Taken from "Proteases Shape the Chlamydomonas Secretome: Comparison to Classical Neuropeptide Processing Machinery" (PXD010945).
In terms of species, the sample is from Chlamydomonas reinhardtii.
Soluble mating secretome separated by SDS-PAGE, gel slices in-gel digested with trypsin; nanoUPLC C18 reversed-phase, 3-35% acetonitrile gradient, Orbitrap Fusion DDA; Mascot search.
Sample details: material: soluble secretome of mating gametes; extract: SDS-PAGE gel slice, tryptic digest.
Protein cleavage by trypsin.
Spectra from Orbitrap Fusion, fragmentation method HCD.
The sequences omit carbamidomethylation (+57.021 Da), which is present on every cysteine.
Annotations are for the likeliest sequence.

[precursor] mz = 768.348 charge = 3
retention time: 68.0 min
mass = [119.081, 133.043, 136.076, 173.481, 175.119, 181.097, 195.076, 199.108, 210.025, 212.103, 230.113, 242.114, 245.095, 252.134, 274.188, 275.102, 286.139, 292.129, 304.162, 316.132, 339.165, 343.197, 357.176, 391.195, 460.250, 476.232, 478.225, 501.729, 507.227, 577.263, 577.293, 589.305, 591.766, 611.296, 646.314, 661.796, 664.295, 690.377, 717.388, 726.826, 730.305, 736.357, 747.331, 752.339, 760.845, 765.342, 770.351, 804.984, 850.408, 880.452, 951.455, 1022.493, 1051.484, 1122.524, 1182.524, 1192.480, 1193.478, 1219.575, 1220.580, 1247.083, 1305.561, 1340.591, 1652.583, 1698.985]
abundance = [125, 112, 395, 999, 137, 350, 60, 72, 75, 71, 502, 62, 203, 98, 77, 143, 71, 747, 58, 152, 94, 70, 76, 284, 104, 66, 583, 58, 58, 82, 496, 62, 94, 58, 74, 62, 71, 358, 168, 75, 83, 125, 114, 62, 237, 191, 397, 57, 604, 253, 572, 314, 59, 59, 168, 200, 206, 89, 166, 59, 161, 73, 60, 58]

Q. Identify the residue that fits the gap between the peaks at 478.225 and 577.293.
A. The residue matching the gap of 99.068 is valine (V), residue mass 99.068.

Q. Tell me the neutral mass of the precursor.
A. 2302.022 Da. Working: subtract the proton mass 1.00728 from the m/z, then multiply by 3.

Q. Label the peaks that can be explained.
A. imm. C(cam) = 133.04; imm. Y = 136.08; y(1) = 175.12; int TP-H2O = 181.10; int TP = 199.11; b(2)-NH3 = 275.10; int VDA = 286.14; b(2) = 292.13; y(2) = 304.16; int ASTP = 357.18; b(3) = 391.20; y(8)^2 = 476.23; y(4) = 478.23; b(5) = 577.26; y(5) = 577.29; y(10)^2 = 591.77; y(12)-H2O^2 = 661.80; b(6) = 664.30; y(6) = 690.38; b(7)-H2O = 747.33; y(14)-H2O^2 = 760.85; b(7) = 765.34; y(7) = 850.41; y(8) = 951.46; y(9) = 1022.49; y(10) = 1182.52; y(12) = 1340.59

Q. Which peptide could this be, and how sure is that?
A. YQVDASTPTGTCATCIVSSER
How sure: almost certain, 99%